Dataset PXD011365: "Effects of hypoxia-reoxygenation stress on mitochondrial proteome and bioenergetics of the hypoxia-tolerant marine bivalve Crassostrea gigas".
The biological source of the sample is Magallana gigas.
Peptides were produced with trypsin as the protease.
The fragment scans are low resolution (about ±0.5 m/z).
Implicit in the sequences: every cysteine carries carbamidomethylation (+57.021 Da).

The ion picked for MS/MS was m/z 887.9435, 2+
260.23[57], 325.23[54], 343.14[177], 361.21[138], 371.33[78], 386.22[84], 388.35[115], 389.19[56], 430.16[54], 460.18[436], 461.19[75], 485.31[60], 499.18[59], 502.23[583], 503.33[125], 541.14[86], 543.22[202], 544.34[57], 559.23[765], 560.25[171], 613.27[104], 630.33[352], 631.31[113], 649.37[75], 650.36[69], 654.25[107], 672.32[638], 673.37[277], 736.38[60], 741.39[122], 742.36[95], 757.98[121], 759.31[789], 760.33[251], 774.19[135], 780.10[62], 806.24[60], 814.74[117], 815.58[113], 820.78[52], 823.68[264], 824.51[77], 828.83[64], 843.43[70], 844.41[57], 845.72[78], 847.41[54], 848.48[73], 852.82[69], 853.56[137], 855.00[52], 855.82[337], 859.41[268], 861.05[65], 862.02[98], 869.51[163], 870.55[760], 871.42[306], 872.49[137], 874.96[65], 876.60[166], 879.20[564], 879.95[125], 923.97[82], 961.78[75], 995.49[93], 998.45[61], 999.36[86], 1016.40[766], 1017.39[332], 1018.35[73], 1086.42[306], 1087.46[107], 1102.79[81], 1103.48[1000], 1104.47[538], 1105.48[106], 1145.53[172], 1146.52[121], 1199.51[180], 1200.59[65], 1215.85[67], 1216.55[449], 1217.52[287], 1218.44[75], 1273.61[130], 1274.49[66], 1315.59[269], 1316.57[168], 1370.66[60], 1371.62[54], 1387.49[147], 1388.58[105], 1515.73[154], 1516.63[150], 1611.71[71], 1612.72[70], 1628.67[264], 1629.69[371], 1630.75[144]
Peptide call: [Acetyl]-SSSGVVLSQEEQNQIK
Certainty: firm, 99%
Competing matches: none
PTMs: acetylation on the N-terminus
Elemental formula: C73H123N21O30
Calculated mass: 1773.8745 Da
Protein: Uncharacterized protein (A0A8W8JXV5)
Protein's organism: Magallana gigas
Observed mass: 1773.872 Da
Peak annotations: y2 = 260.23, y4 = 502.23, y5 = 630.33, y8 = 1016.40, y9 = 1103.48, y10 = 1216.55, y11 = 1315.59, y13(2+) = 736.38, b4 = 361.21, b5 = 460.18, b6 = 559.23, b7 = 672.32, b11 = 1145.53, b12 = 1273.61, b13 = 1387.49, b14 = 1515.73, b15 = 1628.67, y4-NH3 = 485.31, y5-NH3 = 613.27, y9-NH3 = 1086.42, y9-H2O(2+) = 543.22, y10-NH3 = 1199.51, y11-H2O(2+) = 649.37, b4-H2O = 343.14, b6-H2O = 541.14, b7-H2O = 654.25, b13-NH3 = 1370.66, b15-NH3 = 1611.71, a9 = 859.41, b8-H2O or y6-H2O = 741.39, y6 or b8 = 759.31, b10-NH3 or y8-NH3 = 999.36, precursor-H2O(2+) = 879.20, b5 M+1 = 461.19, y4 M+1 = 503.33, b6 M+1 = 560.25, y5 M+1 = 631.31, b7 M+1 = 673.37, y8 M+1 = 1017.39, y9-NH3 M+1 = 1087.46, y9 M+1 = 1104.47, b11 M+1 = 1146.52, y10-NH3 M+1 = 1200.59, y10 M+1 = 1217.52, b12 M+1 = 1274.49, y11 M+1 = 1316.57, b13-NH3 M+1 = 1371.62, b13 M+1 = 1388.58, b14 M+1 = 1516.63, b15-NH3 M+1 = 1612.72